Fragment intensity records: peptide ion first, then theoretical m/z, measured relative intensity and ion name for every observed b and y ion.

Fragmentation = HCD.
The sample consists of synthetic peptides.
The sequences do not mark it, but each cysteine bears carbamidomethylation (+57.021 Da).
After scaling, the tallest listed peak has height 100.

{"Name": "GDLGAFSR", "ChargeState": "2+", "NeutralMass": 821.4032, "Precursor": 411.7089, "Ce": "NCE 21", "MZ": [173.056,175.119,262.151,286.140,325.685,343.161,409.219,414.198,480.257,537.278,650.362], "height": [8.0,1.0,5.0,9.0,31.0,4.0,29.0,5.0,27.0,100.0,14.0], "label": ["b2","y1","y2","b3","y6^2","b4","y3","b5","y4","y5","y6"]}

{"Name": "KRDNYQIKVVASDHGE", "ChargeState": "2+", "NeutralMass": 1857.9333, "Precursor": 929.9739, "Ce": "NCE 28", "MZ": [342.141,400.230,457.168,544.200,615.237,714.305,759.407,805.395,813.374,827.937,856.447,918.479,941.469,1046.574,1145.643,1244.711,1315.748,1517.807], "height": [92.3,15.4,15.4,30.8,53.9,46.1,15.4,15.4,30.8,100.0,53.9,23.1,23.1,30.8,38.5,38.5,23.1,46.1], "label": ["y3","b3","y4","y5","y6","y7","b13^2","b6","y8","b14^2","b15^2","b7","y9","b8","b9","b10","b11","b13"]}

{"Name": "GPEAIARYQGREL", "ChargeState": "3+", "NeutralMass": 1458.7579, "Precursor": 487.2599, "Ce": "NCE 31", "MZ": [132.102,155.081,284.124,355.161,461.249,468.245,474.267,496.767,553.309,588.828,602.326,653.349,765.389], "height": [3.0,24.0,9.0,5.0,4.0,26.0,3.0,31.0,43.0,84.0,1.0,100.0,3.0], "label": ["y1","b2","b3","b4","y7^2","b5","y4","y8^2","y9^2","y10^2","y5","y11^2","y6"]}